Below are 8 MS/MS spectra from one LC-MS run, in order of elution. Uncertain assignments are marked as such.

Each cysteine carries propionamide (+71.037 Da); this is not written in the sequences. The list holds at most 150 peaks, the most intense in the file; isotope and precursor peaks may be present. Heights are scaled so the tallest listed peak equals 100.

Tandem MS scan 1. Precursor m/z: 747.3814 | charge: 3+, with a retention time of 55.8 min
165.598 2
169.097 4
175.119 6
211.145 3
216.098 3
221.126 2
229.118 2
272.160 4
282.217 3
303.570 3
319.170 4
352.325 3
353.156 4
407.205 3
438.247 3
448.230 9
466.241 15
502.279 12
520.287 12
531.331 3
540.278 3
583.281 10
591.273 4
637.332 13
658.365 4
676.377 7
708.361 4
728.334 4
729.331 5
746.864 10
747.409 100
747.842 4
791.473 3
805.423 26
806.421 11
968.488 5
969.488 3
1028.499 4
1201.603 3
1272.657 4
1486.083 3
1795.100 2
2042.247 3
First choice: SALLSQNPDKFAYPAPYTTR, high
Molecular formula: C102H154N26O31
Observed mass: 2239.122 Da
Labelled peaks: 175.119 (y1), 540.278 (y4), 637.332 (y5), 319.170 (y5(2+)), 708.361 (y6), 805.423 (y7), 968.488 (y8), 272.160 (b3), 1272.657 (b12), 806.421 (y7 iso1), 969.488 (y8 iso1)

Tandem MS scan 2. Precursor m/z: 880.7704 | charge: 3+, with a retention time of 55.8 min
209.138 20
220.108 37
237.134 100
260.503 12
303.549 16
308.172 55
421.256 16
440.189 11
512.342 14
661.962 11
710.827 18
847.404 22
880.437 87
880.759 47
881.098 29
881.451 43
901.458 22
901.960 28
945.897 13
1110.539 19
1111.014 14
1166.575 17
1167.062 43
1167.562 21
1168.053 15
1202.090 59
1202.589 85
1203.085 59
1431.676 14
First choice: VHAIQCDVRDPDMVQNAVSETIK isolated at M+1, low
Observed mass: 2639.289 Da (M+1 peak)
Labelled peaks: 901.458 (y16(2+)), 1166.575 (y20(2+)), 1202.090 (y21(2+)), 237.134 (b2), 308.172 (b3), 421.256 (b4), 710.827 (b12(2+)), 209.138 (a2), 880.437 (prec(3+)), 901.960 (y16(2+) iso1), 1202.589 (y21(2+) iso1), 1203.085 (y21(2+) iso2)

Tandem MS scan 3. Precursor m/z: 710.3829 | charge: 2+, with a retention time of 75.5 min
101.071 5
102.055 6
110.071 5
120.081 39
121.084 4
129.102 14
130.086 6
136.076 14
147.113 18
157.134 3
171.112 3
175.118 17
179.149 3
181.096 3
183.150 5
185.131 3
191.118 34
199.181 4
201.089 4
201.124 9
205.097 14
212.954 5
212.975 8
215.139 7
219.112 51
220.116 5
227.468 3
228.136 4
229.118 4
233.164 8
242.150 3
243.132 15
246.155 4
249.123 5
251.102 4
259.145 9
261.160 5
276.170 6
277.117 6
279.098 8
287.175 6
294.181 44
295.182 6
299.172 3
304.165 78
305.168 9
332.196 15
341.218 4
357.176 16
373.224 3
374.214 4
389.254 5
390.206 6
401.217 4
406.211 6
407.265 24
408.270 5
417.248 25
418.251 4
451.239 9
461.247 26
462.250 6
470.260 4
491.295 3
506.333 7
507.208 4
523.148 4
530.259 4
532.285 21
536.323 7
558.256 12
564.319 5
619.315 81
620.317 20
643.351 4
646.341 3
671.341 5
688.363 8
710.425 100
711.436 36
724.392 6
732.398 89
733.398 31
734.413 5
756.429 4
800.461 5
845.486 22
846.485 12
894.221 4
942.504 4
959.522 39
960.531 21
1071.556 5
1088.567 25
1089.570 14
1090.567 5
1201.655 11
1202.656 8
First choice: AFLQ[Deamidated]NLLSASQAR, very high
Molecular formula: C62H102N18O20
Observed mass: 1418.751 Da
Labelled peaks: 175.118 (y1), 246.155 (y2), 374.214 (y3), 532.285 (y5), 619.315 (y6), 732.398 (y7), 845.486 (y8), 1088.567 (y10), 1201.655 (y11), 219.112 (b2), 332.196 (b3), 688.363 (b6), 959.522 (b9), 558.256 (b5-NH3), 671.341 (b6-NH3), 942.504 (b9-NH3), 191.118 (a2), 201.124 (internal LS), 215.139 (internal LQ[Deamidated]-CO), 228.136 (internal NL), 233.164 (internal FL-CO), 243.132 (internal LQ[Deamidated]), 261.160 (internal FL), 341.218 (internal NLL), 357.176 (internal LQ[Deamidated]N), 470.260 (internal LQ[Deamidated]NL), 101.071 (imm. Q), 120.081 (imm. F), 121.084 (imm. F iso1), 220.116 (b2 iso1), 620.317 (y6 iso1), 733.398 (y7 iso1), 846.485 (y8 iso1), 960.531 (b9 iso1), 1089.570 (y10 iso1), 1090.567 (y10 iso2), 1202.656 (y11 iso1)

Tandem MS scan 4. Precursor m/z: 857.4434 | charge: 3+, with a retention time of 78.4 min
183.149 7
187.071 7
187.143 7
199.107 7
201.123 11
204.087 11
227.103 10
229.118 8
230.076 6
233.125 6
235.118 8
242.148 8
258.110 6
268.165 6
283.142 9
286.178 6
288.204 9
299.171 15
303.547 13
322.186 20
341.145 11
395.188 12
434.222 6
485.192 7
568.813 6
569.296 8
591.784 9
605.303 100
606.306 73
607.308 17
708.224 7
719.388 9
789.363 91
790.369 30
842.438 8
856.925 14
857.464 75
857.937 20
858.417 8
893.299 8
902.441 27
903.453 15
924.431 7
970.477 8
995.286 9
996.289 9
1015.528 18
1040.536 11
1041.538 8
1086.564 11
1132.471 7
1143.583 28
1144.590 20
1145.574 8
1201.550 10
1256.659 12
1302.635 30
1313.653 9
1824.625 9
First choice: LKNDIEEQETLLGAIIPEEESAK isolated at M+1, high
Molecular formula: C111H185N27O42
Observed mass: 2569.308 Da (M+1 peak)
Labelled peaks: 434.222 (y4), 789.363 (y7), 395.188 (y7(2+)), 902.441 (y8), 1015.528 (y9), 1086.564 (y10), 1143.583 (y11), 1256.659 (y12), 970.477 (b8), 1313.653 (b11), 201.123 (y2-NH3), 591.784 (b10-H2O(2+)), 242.148 (internal LGA), 790.369 (y7 iso1), 903.453 (y8 iso1), 1144.590 (y11 iso1)

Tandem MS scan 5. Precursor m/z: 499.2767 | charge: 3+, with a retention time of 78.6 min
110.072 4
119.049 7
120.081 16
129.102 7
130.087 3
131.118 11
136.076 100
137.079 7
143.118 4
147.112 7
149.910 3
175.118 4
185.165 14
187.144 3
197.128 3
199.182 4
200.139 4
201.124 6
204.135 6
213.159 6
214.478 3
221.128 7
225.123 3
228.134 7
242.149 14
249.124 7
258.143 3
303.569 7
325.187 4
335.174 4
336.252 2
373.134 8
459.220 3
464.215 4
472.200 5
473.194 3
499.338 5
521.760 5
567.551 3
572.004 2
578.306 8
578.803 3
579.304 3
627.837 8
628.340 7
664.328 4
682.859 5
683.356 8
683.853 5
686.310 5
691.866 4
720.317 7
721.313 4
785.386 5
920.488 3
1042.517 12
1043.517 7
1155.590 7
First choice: IQVLGSLVSLEMGK with a sodium ion in place of a proton (+21.982 Da) (unlocalised), high
Observed mass: 1494.808 Da
Labelled peaks: 147.112 (y1), 204.135 (y2), 335.174 (y3), 686.310 (y6), 785.386 (y7), 1042.517 (y10), 521.760 (y10(2+)), 1155.590 (y11), 578.306 (y11(2+)), 627.837 (y12(2+)), 691.866 (y13(2+)), 242.149 (b2), 129.102 (y1-H2O), 130.087 (y1-NH3), 682.859 (y13-H2O(2+)), 683.356 (y13-NH3(2+)), 225.123 (b2-NH3), 258.143 (internal LGS), 578.803 (y11(2+) iso1), 579.304 (y11(2+) iso2), 628.340 (y12(2+) iso1), 683.853 (y13-NH3(2+) iso1), 1043.517 (y10 iso1)

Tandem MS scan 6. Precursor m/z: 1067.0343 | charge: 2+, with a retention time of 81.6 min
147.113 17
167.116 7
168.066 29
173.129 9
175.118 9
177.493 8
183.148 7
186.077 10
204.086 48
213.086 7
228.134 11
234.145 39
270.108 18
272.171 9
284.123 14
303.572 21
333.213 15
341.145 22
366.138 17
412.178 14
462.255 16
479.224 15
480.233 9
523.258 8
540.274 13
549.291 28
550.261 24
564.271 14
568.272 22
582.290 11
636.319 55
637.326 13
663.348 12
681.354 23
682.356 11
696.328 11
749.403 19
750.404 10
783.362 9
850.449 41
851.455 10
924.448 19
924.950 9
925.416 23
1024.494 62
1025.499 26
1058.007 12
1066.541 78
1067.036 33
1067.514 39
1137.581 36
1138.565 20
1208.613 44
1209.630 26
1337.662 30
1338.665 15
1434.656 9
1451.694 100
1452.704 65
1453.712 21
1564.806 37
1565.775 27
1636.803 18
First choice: VGAGPDAINEALCTLSSEVSK isolated at M+1, very high
Molecular formula: C89H150N24O34S
Observed mass: 2132.054 Da (M+1 peak)
Labelled peaks: 147.113 (y1), 234.145 (y2), 333.213 (y3), 462.255 (y4), 549.291 (y5), 636.319 (y6), 749.403 (y7), 850.449 (y8), 1024.494 (y9), 1137.581 (y10), 1208.613 (y11), 1337.662 (y12), 1451.694 (y13), 228.134 (b3), 568.272 (b7), 681.354 (b8), 924.448 (b10), 479.224 (b6-H2O), 550.261 (b7-H2O), 663.348 (b8-H2O), 1565.775 (b16-H2O), 540.274 (a7), 1058.007 (prec-NH3(2+)), 213.086 (internal PD), 270.108 (internal GPD), 284.123 (internal PDA), 341.145 (internal AGPD), 637.326 (y6 iso1), 682.356 (b8 iso1), 750.404 (y7 iso1), 851.455 (y8 iso1), 1025.499 (y9 iso1), 1338.665 (y12 iso1), 1452.704 (y13 iso1), 1453.712 (y13 iso2)

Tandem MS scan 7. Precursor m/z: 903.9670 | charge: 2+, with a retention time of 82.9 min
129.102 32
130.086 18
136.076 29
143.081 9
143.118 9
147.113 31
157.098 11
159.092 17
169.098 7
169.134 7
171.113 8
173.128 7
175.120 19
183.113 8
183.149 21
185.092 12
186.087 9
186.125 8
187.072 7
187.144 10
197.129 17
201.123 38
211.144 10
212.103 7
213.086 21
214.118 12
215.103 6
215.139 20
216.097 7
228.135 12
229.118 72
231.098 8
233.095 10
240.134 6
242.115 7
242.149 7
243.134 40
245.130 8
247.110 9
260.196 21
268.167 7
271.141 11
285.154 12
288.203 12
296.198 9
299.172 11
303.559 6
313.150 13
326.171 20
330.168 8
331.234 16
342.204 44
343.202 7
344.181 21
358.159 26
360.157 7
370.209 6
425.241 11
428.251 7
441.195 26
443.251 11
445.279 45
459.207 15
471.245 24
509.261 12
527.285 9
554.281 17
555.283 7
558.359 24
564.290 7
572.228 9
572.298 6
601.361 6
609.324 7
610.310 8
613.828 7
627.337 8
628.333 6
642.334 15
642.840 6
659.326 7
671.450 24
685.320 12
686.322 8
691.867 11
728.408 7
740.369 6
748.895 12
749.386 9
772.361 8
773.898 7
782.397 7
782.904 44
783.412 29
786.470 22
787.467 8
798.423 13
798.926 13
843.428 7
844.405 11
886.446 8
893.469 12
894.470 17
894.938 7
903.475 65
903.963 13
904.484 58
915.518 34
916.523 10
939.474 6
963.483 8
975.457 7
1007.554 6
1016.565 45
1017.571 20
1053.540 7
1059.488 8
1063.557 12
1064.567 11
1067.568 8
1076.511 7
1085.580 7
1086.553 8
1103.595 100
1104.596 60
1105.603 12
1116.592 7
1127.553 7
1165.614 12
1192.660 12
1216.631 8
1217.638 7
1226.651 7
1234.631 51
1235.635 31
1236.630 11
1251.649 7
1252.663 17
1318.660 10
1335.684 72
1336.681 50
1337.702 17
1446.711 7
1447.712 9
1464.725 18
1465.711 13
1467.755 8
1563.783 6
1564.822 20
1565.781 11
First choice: LDLETMSTEDLLNALK isolated at M+1, very high
Molecular formula: C77H132N18O29S
Observed mass: 1805.919 Da (M+1 peak)
Labelled peaks: 147.113 (y1), 260.196 (y2), 331.234 (y3), 445.279 (y4), 558.359 (y5), 671.450 (y6), 786.470 (y7), 915.518 (y8), 1016.565 (y9), 1103.595 (y10), 1234.631 (y11), 1335.684 (y12), 1464.725 (y13), 229.118 (b2), 342.204 (b3), 471.245 (b4), 572.298 (b5), 129.102 (y1-H2O), 130.086 (y1-NH3), 428.251 (y4-NH3), 1085.580 (y10-H2O), 1086.553 (y10-NH3), 1216.631 (y11-H2O), 1318.660 (y12-NH3), 1446.711 (y13-H2O), 1447.712 (y13-NH3), 554.281 (b5-H2O), 685.320 (b6-H2O), 772.361 (b7-H2O), 201.123 (a2), 443.251 (a4), 894.470 (prec-H2O(2+)), 894.938 (prec-NH3(2+)), 186.087 (internal NA), 213.086 (internal ET-H2O), 215.139 (internal LE-CO), 228.135 (internal LN), 231.098 (internal ET), 233.095 (internal TM), 243.134 (internal LE), 299.172 (internal LNA), 326.171 (internal LET-H2O), 344.181 (internal LET), 358.159 (internal DLE), 459.207 (internal DLET), 555.283 (b5-H2O iso1), 686.322 (b6-H2O iso1), 787.467 (y7 iso1), 916.523 (y8 iso1), 1017.571 (y9 iso1), 1104.596 (y10 iso1), 1105.603 (y10 iso2), 1217.638 (y11-H2O iso1), 1235.635 (y11 iso1), 1236.630 (y11 iso2), 1336.681 (y12 iso1)

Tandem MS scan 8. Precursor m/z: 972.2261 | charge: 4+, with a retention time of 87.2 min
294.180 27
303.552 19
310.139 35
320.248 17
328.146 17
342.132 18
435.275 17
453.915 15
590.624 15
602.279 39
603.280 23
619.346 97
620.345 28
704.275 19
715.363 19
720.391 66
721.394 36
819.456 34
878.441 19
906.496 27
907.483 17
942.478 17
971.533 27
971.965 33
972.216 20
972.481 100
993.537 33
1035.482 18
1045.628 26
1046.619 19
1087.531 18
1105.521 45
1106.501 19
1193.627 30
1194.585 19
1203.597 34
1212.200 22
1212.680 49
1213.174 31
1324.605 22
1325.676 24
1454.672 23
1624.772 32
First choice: SYDDQLAQIAPETLPEDFILGIEDDTSSVTPVEFK isolated at M+3, low
Observed mass: 3884.875 Da (M+3 peak)
Labelled peaks: 294.180 (y2), 619.346 (y5), 720.391 (y6), 819.456 (y7), 906.496 (y8), 993.537 (y9), 1324.605 (y12), 1105.521 (b10), 704.275 (b6-H2O), 1624.772 (b15-H2O), 342.132 (internal PED), 602.279 (internal PEDFI), 715.363 (internal PEDFIL), 603.280 (internal PEDFI iso1), 620.345 (y5 iso1), 721.394 (y6 iso1)

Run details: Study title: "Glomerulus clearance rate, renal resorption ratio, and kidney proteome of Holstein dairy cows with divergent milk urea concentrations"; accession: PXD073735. Organism of origin: Bos taurus. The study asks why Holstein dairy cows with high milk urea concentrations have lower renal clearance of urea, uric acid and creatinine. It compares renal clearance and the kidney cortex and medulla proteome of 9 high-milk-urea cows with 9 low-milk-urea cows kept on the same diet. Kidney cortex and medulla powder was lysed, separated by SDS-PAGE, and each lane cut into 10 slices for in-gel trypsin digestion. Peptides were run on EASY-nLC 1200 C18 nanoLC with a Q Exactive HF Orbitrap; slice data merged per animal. The sample: strain: German Holstein; material: kidney cortex and medulla; medium: total mixed ration, 15% crude protein. Enzyme: trypsin. These spectra were measured on Q Exactive HF.